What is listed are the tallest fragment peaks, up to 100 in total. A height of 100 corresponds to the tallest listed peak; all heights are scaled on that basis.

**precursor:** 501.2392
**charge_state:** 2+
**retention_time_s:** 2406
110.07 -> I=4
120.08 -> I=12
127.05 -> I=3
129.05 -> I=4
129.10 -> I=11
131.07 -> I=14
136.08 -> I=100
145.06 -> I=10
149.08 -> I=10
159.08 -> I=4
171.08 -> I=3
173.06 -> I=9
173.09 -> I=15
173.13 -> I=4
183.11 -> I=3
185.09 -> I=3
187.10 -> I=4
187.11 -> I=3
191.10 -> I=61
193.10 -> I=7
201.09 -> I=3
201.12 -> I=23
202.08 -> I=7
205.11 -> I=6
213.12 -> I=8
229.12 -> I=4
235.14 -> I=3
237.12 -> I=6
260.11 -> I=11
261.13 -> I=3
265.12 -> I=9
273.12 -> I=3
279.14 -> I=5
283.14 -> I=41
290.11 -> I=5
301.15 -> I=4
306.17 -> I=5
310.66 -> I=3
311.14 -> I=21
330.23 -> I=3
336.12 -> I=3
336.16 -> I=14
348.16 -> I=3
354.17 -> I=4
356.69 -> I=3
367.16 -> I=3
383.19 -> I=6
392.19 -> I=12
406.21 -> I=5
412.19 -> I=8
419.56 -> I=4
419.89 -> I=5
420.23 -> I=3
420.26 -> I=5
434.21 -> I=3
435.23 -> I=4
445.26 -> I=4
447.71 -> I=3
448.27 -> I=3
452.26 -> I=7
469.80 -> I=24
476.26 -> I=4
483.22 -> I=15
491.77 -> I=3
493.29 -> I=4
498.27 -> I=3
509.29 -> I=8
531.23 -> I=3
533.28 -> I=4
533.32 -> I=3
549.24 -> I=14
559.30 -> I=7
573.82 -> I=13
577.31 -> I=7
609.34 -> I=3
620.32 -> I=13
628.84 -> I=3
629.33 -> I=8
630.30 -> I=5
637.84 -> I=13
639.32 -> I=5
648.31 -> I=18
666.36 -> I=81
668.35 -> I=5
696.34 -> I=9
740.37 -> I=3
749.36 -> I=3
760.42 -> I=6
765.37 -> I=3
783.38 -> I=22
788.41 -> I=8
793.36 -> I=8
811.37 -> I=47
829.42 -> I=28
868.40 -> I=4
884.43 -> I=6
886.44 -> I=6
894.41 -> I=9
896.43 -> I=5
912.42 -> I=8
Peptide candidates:
1. DGYGRVYTA 0.99
PTMs: none | Theoretical neutral mass: 1000.4614 Da | Mass error: +2.4 ppm | Bonds covered: 8 of 8 | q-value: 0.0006 | Taxon: Homo sapiens | Measured neutral mass: 1000.464 Da | Order not fixed by the main ion series: none
Interpreted peaks: 136.08 [imm(Y)]; 145.06 [a2]; 173.06 [b2]; 173.09 [y2-H2O]; 191.10 [y2]; 237.12 [int. YT-CO]; 265.12 [int. YT]; 336.12 [b3]; 336.16 [y3-H2O]; 354.17 [y3]; 406.21 [y7-H2O++]; 434.21 [int. GYGR]; 435.23 [y4-H2O]; 447.71 [b8-H2O++]; 476.26 [int. YGRV]; 531.23 [b5-H2O]; 549.24 [b5]; 609.34 [y5]; 620.32 [a6]; 630.30 [b6-H2O]; 648.31 [b6]; 666.36 [y6]; 783.38 [a7]; 793.36 [b7-H2O]; 811.37 [b7]; 829.42 [y7]; 884.43 [a8]; 886.44 [y8]; 894.41 [b8-H2O]; 912.42 [b8]

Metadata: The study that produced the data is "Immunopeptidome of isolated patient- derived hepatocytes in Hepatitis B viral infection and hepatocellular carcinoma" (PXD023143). The sample originates from Homo sapiens. The sample: extract: HLA-I bound peptides (immunoprecipitation). There was no protease digestion in this experiment. Recorded with HCD fragmentation (instrument: Orbitrap Fusion Lumos).